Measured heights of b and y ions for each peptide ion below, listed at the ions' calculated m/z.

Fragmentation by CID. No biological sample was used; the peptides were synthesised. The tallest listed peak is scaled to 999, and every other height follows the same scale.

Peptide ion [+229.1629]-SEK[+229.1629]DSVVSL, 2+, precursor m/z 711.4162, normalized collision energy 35
```text
317.202|10 b1
446.245|40 b2
459.768|749 b4^2
503.284|190 b5^2
552.819|480 b6^2
553.319|170 y8^2
602.353|999 b7^2
645.869|380 b8^2
918.530|20 b4
976.588|40 y7
1005.562|10 b5
1104.630|30 b6
1105.630|20 y8
1203.698|20 b7
```

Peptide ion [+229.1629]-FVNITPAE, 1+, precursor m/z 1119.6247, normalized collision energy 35
```text
377.239|50 b1
476.307|90 b2
590.350|280 b3
703.434|410 b4
743.393|20 y7
804.482|999 b5
972.572|140 b7
```

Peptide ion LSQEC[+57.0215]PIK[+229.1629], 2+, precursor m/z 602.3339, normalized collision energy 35
```text
329.182|20 b3
373.725|50 y4^2
376.276|280 y1
458.225|120 b4
489.360|50 y2
502.276|90 y6^2
545.792|30 y7^2
586.413|999 y3
618.255|200 b5
715.308|20 b6
746.443|290 y4
828.392|90 b7
875.486|120 y5
```

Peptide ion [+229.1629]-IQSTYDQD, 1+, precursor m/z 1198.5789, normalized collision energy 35
```text
343.254|40 b1
471.313|300 b2
540.194|60 y4
558.345|190 b3
641.241|140 y5
659.393|350 b4
822.456|180 b5
856.332|40 y7
937.483|999 b6
1065.541|140 b7
```